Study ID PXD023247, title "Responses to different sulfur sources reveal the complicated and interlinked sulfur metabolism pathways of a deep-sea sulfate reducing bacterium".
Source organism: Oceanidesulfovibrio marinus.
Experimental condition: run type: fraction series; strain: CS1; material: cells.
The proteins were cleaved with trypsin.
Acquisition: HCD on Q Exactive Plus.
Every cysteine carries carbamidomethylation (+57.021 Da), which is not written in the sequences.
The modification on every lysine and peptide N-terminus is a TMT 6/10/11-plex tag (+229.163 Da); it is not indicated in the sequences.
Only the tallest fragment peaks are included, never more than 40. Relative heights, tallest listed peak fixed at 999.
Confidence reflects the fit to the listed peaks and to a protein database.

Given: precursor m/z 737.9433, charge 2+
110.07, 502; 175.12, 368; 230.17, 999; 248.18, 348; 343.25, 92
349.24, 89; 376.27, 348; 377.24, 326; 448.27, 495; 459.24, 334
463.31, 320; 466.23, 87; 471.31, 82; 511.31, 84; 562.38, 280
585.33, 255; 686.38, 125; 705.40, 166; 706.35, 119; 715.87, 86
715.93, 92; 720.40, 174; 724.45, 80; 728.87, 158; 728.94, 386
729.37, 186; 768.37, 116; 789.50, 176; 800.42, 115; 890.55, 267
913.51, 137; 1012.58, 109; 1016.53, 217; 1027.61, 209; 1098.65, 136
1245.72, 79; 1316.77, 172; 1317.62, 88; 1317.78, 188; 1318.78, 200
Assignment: FAHTNIVSK
How sure: secure
Chemical formula: C62[13C]8H113N15[15N]2O17 | Bonds covered: 8 of 8 | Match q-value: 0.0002
Ions assigned:
110.07, 502 = imm(H); 175.12, 368 = ?; 230.17, 999 = intact tag; 248.18, 348 = ?; 343.25, 92 = ?
349.24, 89 = a1; 376.27, 348 = y1; 377.24, 326 = b1; 448.27, 495 = b2; 459.24, 334 = ?
463.31, 320 = y2; 466.23, 87 = ?; 471.31, 82 = ?; 511.31, 84 = ?; 562.38, 280 = y3
585.33, 255 = b3; 686.38, 125 = b4; 705.40, 166 = ?; 706.35, 119 = ?; 715.87, 86 = ?
715.93, 92 = ?; 720.40, 174 = ?; 724.45, 80 = ?; 728.87, 158 = ?; 728.94, 386 = parent-H2O(2+)
729.37, 186 = ?; 768.37, 116 = ?; 789.50, 176 = y5; 800.42, 115 = b5; 890.55, 267 = y6
913.51, 137 = b6; 1012.58, 109 = b7; 1016.53, 217 = ?; 1027.61, 209 = y7; 1098.65, 136 = y8
1245.72, 79 = ?; 1316.77, 172 = ?; 1317.62, 88 = ?; 1317.78, 188 = ?; 1318.78, 200 = ?